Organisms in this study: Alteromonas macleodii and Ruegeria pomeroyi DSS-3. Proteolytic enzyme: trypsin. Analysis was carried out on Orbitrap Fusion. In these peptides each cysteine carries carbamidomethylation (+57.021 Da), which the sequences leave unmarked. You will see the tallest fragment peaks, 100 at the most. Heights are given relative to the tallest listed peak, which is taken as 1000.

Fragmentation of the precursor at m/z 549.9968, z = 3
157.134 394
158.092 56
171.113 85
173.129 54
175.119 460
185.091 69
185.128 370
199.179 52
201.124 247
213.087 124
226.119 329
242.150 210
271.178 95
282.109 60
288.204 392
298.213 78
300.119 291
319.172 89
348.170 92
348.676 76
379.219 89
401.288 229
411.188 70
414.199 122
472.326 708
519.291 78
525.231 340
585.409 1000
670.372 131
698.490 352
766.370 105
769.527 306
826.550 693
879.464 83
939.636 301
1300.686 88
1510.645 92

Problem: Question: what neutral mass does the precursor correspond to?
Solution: That works out to 1646.969 Da: (m/z − 1.00728) × 3.

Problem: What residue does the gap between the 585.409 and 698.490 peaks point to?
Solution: The spacing comes out at 113.081. That corresponds to leucine or isoleucine (L/I), residue mass 113.084.

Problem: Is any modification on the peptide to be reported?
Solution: Modifications to report: none.

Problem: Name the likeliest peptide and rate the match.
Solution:
1. IAPDSPQIGAILALIR 99%

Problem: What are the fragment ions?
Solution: 157.13 -> a2, 158.09 -> y1-NH3, 171.11 -> internal IG, 175.12 -> y1, 185.09 -> internal SP, 185.13 -> b2, 213.09 -> internal PD, 226.12 -> internal PQ, 242.15 -> internal QI, 271.18 -> y2-NH3, 282.11 -> internal PDS-H2O, 288.20 -> y2, 298.21 -> internal AIL, 300.12 -> internal PDS, 401.29 -> y3, 472.33 -> y4, 525.23 -> internal PDSPQ, 585.41 -> y5, 698.49 -> y6, 769.53 -> y7, 826.55 -> y8, 879.46 -> b9, 939.64 -> y9

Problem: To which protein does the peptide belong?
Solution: Acetyltransferase, GNAT family (SPO3551, Q5LML2, Ruegeria pomeroyi), residues 9 to 24.

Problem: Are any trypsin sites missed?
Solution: Missed sites: 0.